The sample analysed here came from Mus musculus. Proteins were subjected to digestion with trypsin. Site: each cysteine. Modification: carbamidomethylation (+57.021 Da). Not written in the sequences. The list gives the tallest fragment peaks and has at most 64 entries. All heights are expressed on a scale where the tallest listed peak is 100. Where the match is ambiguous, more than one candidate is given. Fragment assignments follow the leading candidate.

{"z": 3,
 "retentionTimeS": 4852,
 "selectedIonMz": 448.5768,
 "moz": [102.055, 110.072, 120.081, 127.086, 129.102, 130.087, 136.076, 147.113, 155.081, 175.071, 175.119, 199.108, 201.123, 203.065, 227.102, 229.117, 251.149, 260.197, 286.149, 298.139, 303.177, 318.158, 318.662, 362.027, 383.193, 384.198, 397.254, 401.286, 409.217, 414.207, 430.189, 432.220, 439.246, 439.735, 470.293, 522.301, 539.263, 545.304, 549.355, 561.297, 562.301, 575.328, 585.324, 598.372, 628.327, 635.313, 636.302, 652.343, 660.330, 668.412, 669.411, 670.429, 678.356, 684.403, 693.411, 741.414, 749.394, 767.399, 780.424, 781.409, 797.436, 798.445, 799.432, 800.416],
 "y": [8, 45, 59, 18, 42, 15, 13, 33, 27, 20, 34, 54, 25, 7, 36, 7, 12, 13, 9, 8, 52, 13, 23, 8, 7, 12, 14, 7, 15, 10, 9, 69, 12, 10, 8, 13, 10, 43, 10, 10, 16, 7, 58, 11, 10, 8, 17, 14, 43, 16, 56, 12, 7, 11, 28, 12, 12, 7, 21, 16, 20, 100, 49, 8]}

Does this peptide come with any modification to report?
No modifications to list.

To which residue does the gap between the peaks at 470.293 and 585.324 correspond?
It works out to 115.031, which fits aspartate (D) (residue mass 115.027).

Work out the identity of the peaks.
y1+ +R 175.119
y2+ +Q 303.177
y3+ +E 432.220
y4+ +I 545.304
y5+ +D 660.330
b4+ 470.293
b5+ +D 585.324
y2-NH3+ 286.149
y3-H2O+ 414.207
b7-H2O+ 781.409
imm. E 102.055

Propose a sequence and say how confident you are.
KIDLDVDIEQR
Confidence: confident, 99%

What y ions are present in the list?
y1, y2, y3, y4 and y5.

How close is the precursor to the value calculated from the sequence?
Error -0.5 ppm vs. calculated m/z 448.5770.

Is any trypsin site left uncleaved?
1 skipped, after K1.

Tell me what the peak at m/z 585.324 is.
m/z 585.324 = b5+; the first 5 residues (KIDLD), charge 1+.